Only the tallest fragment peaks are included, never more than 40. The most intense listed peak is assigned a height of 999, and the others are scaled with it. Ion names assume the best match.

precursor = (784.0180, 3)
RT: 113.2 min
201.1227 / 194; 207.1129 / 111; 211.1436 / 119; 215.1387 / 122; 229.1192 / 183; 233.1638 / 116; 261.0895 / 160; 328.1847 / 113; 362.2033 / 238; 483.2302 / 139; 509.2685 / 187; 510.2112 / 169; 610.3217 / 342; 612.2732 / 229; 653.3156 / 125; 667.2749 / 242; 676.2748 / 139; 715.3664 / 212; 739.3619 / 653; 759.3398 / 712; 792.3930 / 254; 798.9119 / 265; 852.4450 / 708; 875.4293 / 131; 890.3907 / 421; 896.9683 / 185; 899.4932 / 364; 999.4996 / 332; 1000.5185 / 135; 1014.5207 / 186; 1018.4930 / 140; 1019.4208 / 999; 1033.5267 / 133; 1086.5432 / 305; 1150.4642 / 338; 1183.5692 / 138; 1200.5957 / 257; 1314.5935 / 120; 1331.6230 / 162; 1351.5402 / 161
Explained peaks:
362.2033: y_3
509.2685: y_4
610.3217: y_5
739.3619: y_6
852.4450: y_7
999.4996: y_8
1086.5432: y_9
1200.5957: y_10
1331.6230: y_11
483.2302: b_4
612.2732: b_5
759.3398: b_6
890.3907: b_7
1019.4208: b_8
510.2112: b_8²⁺
1150.4642: b_9
1351.5402: b_11
676.2748: b_11²⁺
1183.5692: y_10-NH3
1314.5935: y_11-NH3
667.2749: b_11-H2O²⁺
261.0895: int(ME)
Call: NRPDEFMEMNSFIETFSQK (0.99)
Modified residues: none
Molecular formula: C102H152N26O34S2
Monoisotopic mass: 2349.0406 Da
Precursor mass error: -3.6 ppm
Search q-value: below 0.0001
Precursor neutral mass: 2349.032 Da
Residues the ladder does not order: N1-D4, S17-K19

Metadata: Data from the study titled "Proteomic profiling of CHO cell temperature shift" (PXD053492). Sampled organism(s): Cricetulus griseus. Experimental condition: strain: CHO-K1 (monoclonal antibody producing); material: cells; medium: SFM-II; treatment: 37 °C (no shift). Enzyme used for proteolysis: trypsin. Fragmentation by HCD; spectra measured on Orbitrap Eclipse.